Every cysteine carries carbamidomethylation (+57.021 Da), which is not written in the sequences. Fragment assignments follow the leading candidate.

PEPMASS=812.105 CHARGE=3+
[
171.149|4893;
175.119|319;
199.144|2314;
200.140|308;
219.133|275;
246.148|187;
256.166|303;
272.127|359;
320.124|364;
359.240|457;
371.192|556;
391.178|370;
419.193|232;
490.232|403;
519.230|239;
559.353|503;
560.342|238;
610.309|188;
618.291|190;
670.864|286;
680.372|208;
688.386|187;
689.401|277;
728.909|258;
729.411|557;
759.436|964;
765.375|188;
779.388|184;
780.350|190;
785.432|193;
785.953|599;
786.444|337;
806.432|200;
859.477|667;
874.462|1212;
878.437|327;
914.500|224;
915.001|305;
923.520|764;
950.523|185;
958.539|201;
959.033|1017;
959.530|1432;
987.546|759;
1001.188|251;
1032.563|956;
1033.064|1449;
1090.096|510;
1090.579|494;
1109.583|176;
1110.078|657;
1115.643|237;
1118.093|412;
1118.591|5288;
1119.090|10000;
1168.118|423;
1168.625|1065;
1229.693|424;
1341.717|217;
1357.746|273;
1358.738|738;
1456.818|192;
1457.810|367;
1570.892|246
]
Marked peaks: 175.119 = y1 +R, 359.240 = y3 +LA, 559.353 = y5 +TV, 759.436 = y7 +AE, 874.462 = y8 +D, 987.546 = y9 +L, 1115.643 = y10 +K, 1229.693 = y11 +N, 1358.738 = y12 +Q[+0.9840], 1457.810 = y13 +V, 729.411 = y13 2+, 1570.892 = y14 +L, 785.953 = y14 2+, 859.477 = y15 2+ +F, 923.520 = y16 2+ +Q, 959.033 = y17 2+ +A, 1032.563 = y18 2+ +F, 1118.591 = y20 2+ +GD, 1168.118 = y21 2+ +V, 199.144 = b2 +VV, 256.166 = b3 +G, 371.192 = b4 +D, 1341.717 = y12-NH3, 670.864 = y12-H2O 2+, 914.500 = y16-H2O 2+, 915.001 = y16-NH3 2+, 950.523 = y17-NH3 2+, 1109.583 = y20-H2O 2+, 1110.078 = y20-NH3 2+, 171.149 = a2, 806.432 = prec-NH3 3+, 320.124 = GDF internal, 419.193 = VGDF internal, 959.530 = y17 2+ isotope, 1033.064 = y18 2+ isotope, 1119.090 = y20 2+ isotope, 1168.625 = y21 2+ isotope
Best candidate: VVGDFAQFLVQ[+0.9840]NKLDAETVLAR
Est. probability: 65%
Alternative assignments: VVGDFAQFLVQN[+0.9840]KLDAETVLAR (35%)
Too few site-determining ions to place the modification firmly.
Neutral mass: 2433.293 Da

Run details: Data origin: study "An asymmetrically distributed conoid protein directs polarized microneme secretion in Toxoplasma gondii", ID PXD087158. Source organism: Toxoplasma gondii ME49. Digestion was done with trypsin.